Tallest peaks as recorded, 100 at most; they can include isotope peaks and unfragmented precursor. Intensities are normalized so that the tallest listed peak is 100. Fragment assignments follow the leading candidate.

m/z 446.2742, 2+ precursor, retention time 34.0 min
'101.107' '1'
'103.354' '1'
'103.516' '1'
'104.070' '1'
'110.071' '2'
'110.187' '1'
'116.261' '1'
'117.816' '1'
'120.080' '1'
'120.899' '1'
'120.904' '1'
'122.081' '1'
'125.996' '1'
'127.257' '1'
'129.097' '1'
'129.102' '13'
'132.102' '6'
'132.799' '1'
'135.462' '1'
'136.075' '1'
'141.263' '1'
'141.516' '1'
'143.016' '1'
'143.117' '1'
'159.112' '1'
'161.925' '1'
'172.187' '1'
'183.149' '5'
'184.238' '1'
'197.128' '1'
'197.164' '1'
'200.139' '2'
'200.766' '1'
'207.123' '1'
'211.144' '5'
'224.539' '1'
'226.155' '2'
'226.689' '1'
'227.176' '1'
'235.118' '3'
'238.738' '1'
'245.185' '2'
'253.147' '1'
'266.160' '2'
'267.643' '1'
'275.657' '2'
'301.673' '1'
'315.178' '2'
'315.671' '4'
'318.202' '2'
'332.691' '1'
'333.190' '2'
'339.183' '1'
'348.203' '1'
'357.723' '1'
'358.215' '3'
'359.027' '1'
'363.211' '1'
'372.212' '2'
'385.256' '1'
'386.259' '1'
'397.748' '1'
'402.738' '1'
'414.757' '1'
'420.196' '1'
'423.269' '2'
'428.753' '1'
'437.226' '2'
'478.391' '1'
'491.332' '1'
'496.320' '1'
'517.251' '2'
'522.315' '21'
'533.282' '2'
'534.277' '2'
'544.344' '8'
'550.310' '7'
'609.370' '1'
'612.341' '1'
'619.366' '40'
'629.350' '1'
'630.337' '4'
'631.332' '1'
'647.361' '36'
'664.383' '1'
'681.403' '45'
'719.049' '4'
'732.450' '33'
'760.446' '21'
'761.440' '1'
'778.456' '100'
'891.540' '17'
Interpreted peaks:
* 101.11 = immonium K
* 110.07 = immonium H
* 132.10 = y(1)
* 183.15 = a(2)
* 207.12 = internal PH-CO
* 211.14 = b(2)
* 227.18 = y(2)-H2O
* 235.12 = internal PH
* 245.19 = y(2)
* 266.16 = internal HK
* 315.18 = b(6)-H2O++
* 315.67 = b(6)-NH3++
* 332.69 = y(6)-NH3++
* 348.20 = b(3)
* 363.21 = internal PHK
* 372.21 = b(7)-NH3++
* 437.23 = internal HKGN
* 534.28 = internal PHKGN
* 544.34 = y(5)
* 619.37 = a(6)
* 629.35 = b(6)-H2O
* 630.34 = b(6)-NH3
* 647.36 = b(6)
* 664.38 = y(6)-NH3
* 681.40 = y(6)
* 732.45 = a(7)
* 760.45 = b(7)
* 778.46 = y(7)
* 891.54 = precursor
Best match: LPHKGNIL
Assignment confidence: confident, 98%
Mods: none; Chemical formula: C41H70N12O10; Calculated mass: 890.5338 Da; Precursor error: +0.1 ppm; Bond coverage: 5 of 7; Protein match: Transmembrane protein 126A (TMEM126A, Q9H061); Residues: 138-145; Taxon: Homo sapiens; Neutral mass: 890.534 Da; Order not shown by the fragments: K4-N6

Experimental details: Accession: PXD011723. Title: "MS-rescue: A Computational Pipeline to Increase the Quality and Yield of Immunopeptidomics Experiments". The analysed material came from Homo sapiens. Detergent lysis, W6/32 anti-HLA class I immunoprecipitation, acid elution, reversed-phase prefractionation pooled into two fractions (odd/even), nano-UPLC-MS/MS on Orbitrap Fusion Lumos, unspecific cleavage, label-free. Protease digestion: not performed. Instrument of acquisition: Orbitrap Fusion Lumos.